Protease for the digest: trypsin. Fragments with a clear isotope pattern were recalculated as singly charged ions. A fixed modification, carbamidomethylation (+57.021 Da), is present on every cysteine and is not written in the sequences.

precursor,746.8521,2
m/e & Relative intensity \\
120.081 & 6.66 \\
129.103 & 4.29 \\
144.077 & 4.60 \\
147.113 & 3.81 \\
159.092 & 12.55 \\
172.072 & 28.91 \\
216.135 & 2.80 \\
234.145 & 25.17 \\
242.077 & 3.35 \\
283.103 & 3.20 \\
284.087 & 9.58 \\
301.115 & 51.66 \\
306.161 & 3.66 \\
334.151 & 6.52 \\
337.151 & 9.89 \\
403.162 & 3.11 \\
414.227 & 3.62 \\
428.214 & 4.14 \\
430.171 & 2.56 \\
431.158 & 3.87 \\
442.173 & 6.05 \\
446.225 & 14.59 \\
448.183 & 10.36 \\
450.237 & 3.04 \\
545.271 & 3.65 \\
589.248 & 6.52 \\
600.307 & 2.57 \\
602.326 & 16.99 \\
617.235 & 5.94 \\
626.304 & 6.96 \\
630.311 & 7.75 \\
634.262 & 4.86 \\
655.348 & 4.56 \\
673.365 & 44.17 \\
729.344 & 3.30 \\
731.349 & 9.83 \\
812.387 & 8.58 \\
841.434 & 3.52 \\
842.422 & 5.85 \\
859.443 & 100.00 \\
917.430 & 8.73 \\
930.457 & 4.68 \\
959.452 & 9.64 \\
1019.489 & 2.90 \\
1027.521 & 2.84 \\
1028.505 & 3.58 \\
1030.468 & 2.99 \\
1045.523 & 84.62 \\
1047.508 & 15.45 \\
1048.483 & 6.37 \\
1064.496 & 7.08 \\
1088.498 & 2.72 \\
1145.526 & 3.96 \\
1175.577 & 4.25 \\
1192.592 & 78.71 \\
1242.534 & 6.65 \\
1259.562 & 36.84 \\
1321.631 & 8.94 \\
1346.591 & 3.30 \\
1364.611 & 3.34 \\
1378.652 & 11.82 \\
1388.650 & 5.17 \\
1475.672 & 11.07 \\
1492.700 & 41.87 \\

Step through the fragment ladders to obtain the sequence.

Given a precursor m/z of 746.8521 and a charge of 2+, the neutral mass equals 1491.690 Da.

y series, reading in from the C-terminus, initial value water plus a proton (19.018):
y1 147.113: +128.095 = K
y2 234.145: +87.032 = S
y4 446.225: +212.080 = a gap that could be D + P
y5 602.326: +156.101 = R
y6 673.365: +71.039 = A
y7 859.443: +186.078 = W
y8 1045.523: +186.080 = W
y9 1192.592: +147.069 = F
y10 1321.631: +129.039 = E
y11 1378.652: +57.021 = G
From the last y ion to the intact peptide (MH+): 114.04 = N

b ions in order from the N-terminus, measured from a proton (1.007):
b2 172.072: +171.065 = a gap that could be G + N
b3 301.115: +129.043 = E
b4 448.183: +147.068 = F
b5 634.262: +186.079 = W
b? 1259.562: +625.300 = residues not identified by this step
b? 1346.591: +87.029 = S
Between the last b ion and the whole peptide (MH+ - H2O): 128.10 = K

So far the sequence reads NGEFWWAR<212.080>SK, with masses in place of the unread parts.

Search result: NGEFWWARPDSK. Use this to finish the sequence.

212.080: PD, 212.080 by calculation
Peptide mass: 1491.690 Da (calculated).

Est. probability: 99%
Ions assigned: 120.081 = F immonium | 129.103 = y1-H2O | 144.077 = a2 | 147.113 = y1 | 159.092 = W immonium | 172.072 = b2 | 216.135 = y2-H2O | 234.145 = y2 | 283.103 = b3-H2O | 284.087 = b3-NH3 | 301.115 = b3 | 414.227 = int WAR | 428.214 = y4-H2O | 430.171 = b4-H2O | 431.158 = b4-NH3 | 446.225 = y4 | 448.183 = b4 | 600.307 = int WWAR | 602.326 = y5 | 617.235 = b5-NH3 | 634.262 = b5 | 655.348 = y6-H2O | 673.365 = y6 | 841.434 = y7-H2O | 842.422 = y7-NH3 | 859.443 = y7 | 1027.521 = y8-H2O | 1028.505 = y8-NH3 | 1045.523 = y8 | 1192.592 = y9 | 1242.534 = b10-NH3 | 1259.562 = b10 | 1321.631 = y10 | 1346.591 = b11 | 1378.652 = y11 | 1492.700 = precursor